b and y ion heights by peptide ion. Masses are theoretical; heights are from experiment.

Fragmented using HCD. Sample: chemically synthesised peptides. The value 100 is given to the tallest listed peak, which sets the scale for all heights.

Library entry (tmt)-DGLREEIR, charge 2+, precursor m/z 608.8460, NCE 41
[175.119:86] [y1],
[288.203:100] [y2],
[336.206:6] [b4 2+],
[345.197:30] [b1],
[351.698:2] [y5 2+],
[400.727:3] [b5 2+],
[402.219:10] [b2],
[408.240:1] [y6 2+],
[417.246:15] [y3],
[436.751:79] [y7 2+],
[465.248:21] [b6 2+],
[515.303:15] [b3],
[521.790:11] [b7 2+],
[546.288:13] [y4],
[671.404:6] [b4],
[800.446:5] [b5],
[815.473:2] [y6],
[872.495:12] [y7],
[929.489:24] [b6]

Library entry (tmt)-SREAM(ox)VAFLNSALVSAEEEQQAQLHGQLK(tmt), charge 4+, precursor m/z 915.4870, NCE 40
[301.677:1] [b3 2+],
[317.202:2] [b1],
[337.195:2] [b4 2+],
[376.276:56] [y1],
[406.253:13] [y5 2+],
[410.713:6] [b5 2+],
[460.247:6] [b6 2+],
[462.795:3] [y6 2+],
[489.360:31] [y2],
[495.766:27] [b7 2+],
[562.343:3] [y8 2+],
[569.300:33] [b8 2+],
[602.346:4] [b3],
[617.418:16] [y3],
[625.842:17] [b9 2+],
[673.383:5] [b4],
[674.440:100] [y4],
[682.863:39] [b10 2+],
[690.401:4] [y10 2+],
[726.379:32] [b11 2+],
[754.923:3] [y11 2+],
[761.898:36] [b12 2+],
[811.499:63] [y5],
[818.440:21] [b13 2+],
[819.444:11] [y12 2+],
[867.974:5] [b14 2+],
[883.965:5] [y13 2+],
[911.490:6] [b15 2+],
[919.487:7] [b6],
[924.583:30] [y6],
[963.000:2] [y15 2+],
[990.524:10] [b7],
[1011.530:4] [b17 2+],
[1012.534:4] [y16 2+],
[1052.641:11] [y7],
[1057.529:2] [b27 3+],
[1123.678:18] [y8],
[1137.592:10] [b8],
[1250.677:5] [b9],
[1251.737:7] [y9]

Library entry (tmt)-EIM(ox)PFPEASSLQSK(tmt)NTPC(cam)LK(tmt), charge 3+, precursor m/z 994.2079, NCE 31
[359.213:40] [b1],
[376.276:40] [y1],
[472.297:40] [b2],
[619.332:60] [b3],
[703.416:20] [y8 2+],
[746.443:60] [y4],
[863.453:20] [b5],
[946.537:20] [y13 2+],
[961.534:20] [y6],
[1059.585:60] [y15 2+],
[1118.090:20] [b16 2+],
[1181.646:100] [y17 2+]

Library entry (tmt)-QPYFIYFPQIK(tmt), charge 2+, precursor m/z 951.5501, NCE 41
[358.229:100] [b1],
[376.276:48] [y1],
[455.282:9] [b2],
[489.360:29] [y2],
[617.418:8] [y3],
[618.345:25] [b3],
[714.471:75] [y4],
[765.413:42] [b4],
[861.540:17] [y5],
[878.497:23] [b5],
[1024.603:7] [y6],
[1041.561:13] [b6],
[1137.687:2] [y7],
[1188.629:3] [b7],
[1544.871:1] [y10]

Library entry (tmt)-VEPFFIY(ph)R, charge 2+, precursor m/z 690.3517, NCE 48
[175.119:100] [y1],
[329.239:74] [b1],
[418.149:26] [y2],
[458.281:96] [b2],
[531.233:14] [y3],
[555.334:32] [b3],
[678.301:14] [y4],
[702.402:49] [b4],
[825.370:7] [y5],
[849.471:15] [b5],
[922.422:30] [y6],
[1051.465:2] [y7]

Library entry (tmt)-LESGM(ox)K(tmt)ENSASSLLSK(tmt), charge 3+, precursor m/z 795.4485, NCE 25
[343.254:29] [b1],
[376.276:43] [y1],
[463.308:57] [y2],
[472.297:29] [b2],
[576.392:43] [y3],
[625.347:29] [b7 2+],
[682.368:14] [b8 2+],
[689.476:14] [y4],
[725.884:29] [b9 2+],
[761.403:86] [b10 2+],
[804.919:43] [b11 2+],
[848.435:43] [b12 2+],
[863.540:29] [y6],
[904.977:100] [b13 2+],
[913.508:14] [y13 2+],
[957.024:57] [y14 2+],
[961.519:100] [b14 2+],
[1005.035:43] [b15 2+],
[1021.546:43] [y15 2+],
[1135.652:14] [y9]

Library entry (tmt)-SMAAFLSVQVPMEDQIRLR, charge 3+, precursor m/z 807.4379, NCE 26
[175.119:41] [y1],
[288.203:6] [y2],
[317.202:8] [b1],
[343.227:100] [y5 2+],
[400.741:24] [y6 2+],
[448.243:4] [b2],
[519.280:14] [b3],
[579.308:63] [y9 2+],
[590.317:31] [b4],
[628.843:12] [y10 2+],
[685.447:12] [y5],
[737.385:45] [b5],
[742.406:5] [y12 2+],
[800.474:11] [y6],
[850.469:41] [b6],
[915.998:8] [y15 2+],
[929.516:18] [y7],
[937.501:42] [b7],
[951.517:13] [y16 2+],
[987.035:9] [y17 2+],
[1036.570:15] [b8],
[1052.556:12] [y18 2+],
[1067.055:11] [b17 2+],
[1123.597:22] [b18 2+],
[1157.609:76] [y9],
[1164.628:31] [b9],
[1256.678:12] [y10],
[1263.697:22] [b10],
[1735.860:6] [b14]

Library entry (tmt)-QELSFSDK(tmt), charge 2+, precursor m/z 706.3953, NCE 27
[358.229:30] [b1],
[376.276:100] [y1],
[487.271:36] [b2],
[491.303:7] [y2],
[578.335:14] [y3],
[600.355:22] [b3],
[687.387:15] [b4],
[725.403:12] [y4],
[812.435:23] [y5],
[834.456:6] [b5],
[921.488:3] [b6],
[925.519:15] [y6],
[1036.515:40] [b7],
[1054.562:16] [y7]

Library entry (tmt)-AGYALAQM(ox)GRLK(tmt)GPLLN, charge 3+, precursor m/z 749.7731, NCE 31
[301.207:50] [b1],
[592.329:50] [b4],
[705.413:100] [b5]

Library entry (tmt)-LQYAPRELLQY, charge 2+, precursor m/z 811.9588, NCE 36
[182.081:7] [y1],
[310.140:7] [y2],
[343.254:55] [b1],
[471.313:52] [b2],
[479.787:15] [b6 2+],
[536.308:3] [y4],
[544.309:20] [b7 2+],
[600.851:17] [b8 2+],
[634.376:42] [b3],
[657.393:21] [b9 2+],
[705.413:100] [b4],
[721.422:35] [b10 2+],
[802.466:3] [b5],
[821.452:3] [y6],
[918.504:27] [y7],
[989.541:25] [y8],
[1087.610:1] [b7],
[1152.605:28] [y9],
[1200.694:3] [b8],
[1280.663:42] [y10],
[1313.778:4] [b9]

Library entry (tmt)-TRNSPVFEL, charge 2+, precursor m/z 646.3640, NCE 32
[132.102:4] [y1],
[261.145:3] [y2],
[331.218:1] [b1],
[344.701:5] [b4 2+],
[393.227:3] [b5 2+],
[408.213:5] [y3],
[442.761:30] [b6 2+],
[487.319:2] [b2],
[516.295:41] [b7 2+],
[580.817:100] [b8 2+],
[601.362:2] [b3],
[604.334:4] [y5],
[688.394:4] [b4],
[884.515:15] [b6],
[961.510:1] [y8],
[1031.583:9] [b7],
[1160.626:2] [b8]

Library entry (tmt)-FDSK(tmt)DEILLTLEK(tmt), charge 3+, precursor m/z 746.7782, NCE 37
[376.276:40] [y1],
[377.239:7] [b1],
[468.781:5] [b4 2+],
[492.266:33] [b2],
[505.318:39] [y2],
[526.295:83] [b5 2+],
[579.298:2] [b3],
[590.816:100] [b6 2+],
[618.402:35] [y3],
[647.358:81] [b7 2+],
[703.900:98] [b8 2+],
[719.450:66] [y4],
[760.442:50] [b9 2+],
[810.966:23] [b10 2+],
[830.518:2] [y10 2+],
[832.534:41] [y5],
[867.508:5] [b11 2+],
[874.034:26] [y11 2+],
[931.548:9] [y12 2+],
[932.029:15] [b12 2+],
[945.618:25] [y6],
[1051.582:4] [b5],
[1058.702:8] [y7],
[1180.625:5] [b6],
[1187.745:11] [y8],
[1293.709:5] [b7],
[1302.772:3] [y9],
[1406.793:5] [b8],
[1519.877:2] [b9],
[1620.925:1] [b10]

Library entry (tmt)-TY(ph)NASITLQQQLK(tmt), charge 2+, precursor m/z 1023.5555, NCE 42
[331.218:42] [b1],
[376.276:100] [y1],
[489.360:42] [y2],
[574.248:13] [b2],
[617.418:26] [y3],
[688.290:40] [b3],
[745.477:16] [y4],
[759.328:32] [b4],
[846.360:22] [b5],
[873.536:11] [y5],
[959.444:10] [b6],
[986.620:6] [y6],
[1060.491:4] [b7],
[1087.667:8] [y7],
[1173.575:4] [b8],
[1200.751:3] [y8],
[1301.634:4] [b9]

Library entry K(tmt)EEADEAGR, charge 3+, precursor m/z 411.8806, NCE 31
[175.119:39] [y1],
[232.140:30] [y2],
[244.158:13] [b2 2+],
[303.178:87] [y3],
[308.679:18] [b3 2+],
[344.197:25] [b4 2+],
[401.711:26] [b5 2+],
[432.220:80] [y4],
[487.308:42] [b2],
[547.247:100] [y5],
[616.350:31] [b3],
[618.284:42] [y6],
[687.387:15] [b4],
[747.327:11] [y7],
[802.414:7] [b5]